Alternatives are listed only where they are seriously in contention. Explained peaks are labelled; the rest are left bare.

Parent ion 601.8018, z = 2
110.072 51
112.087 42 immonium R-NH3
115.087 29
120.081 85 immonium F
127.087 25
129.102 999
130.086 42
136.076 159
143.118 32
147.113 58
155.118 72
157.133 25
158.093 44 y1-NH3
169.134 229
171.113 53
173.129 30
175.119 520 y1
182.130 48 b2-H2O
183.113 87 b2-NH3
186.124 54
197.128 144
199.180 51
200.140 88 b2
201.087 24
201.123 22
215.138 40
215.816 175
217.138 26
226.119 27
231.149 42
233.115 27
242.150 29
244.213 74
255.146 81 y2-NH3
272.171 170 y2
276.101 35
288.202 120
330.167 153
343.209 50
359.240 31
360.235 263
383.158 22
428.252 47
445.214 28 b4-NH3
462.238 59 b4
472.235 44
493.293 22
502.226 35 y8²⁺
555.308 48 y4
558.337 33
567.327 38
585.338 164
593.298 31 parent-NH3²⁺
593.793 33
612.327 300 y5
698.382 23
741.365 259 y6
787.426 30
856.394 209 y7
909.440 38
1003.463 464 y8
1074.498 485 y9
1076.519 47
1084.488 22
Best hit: KAFDEGPWPR, 0.99
PTMs: none; Elemental formula: C56H79N15O15; Theoretical neutral mass: 1201.5880 Da; Intensity explained: 45%; Backbone bonds with an ion: 8 of 9; Protein match: Aldehyde dehydrogenase domain-containing protein (LOC100833155, I1GZ41); Taxon: Brachypodium distachyon; Observed mass: 1201.589 Da; Order not shown by the fragments: P7-W8

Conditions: The sample material stems from Brachypodium distachyon. Conditions of this sample: material: leaf; health: healthy; extract: co-immunoprecipitation eluate, in-gel trypsin digest. The protease here was trypsin. MS instrument: Q Exactive HF. Peaks come from MaxQuant's processed lists, in which most multiply charged fragments are given as 1+.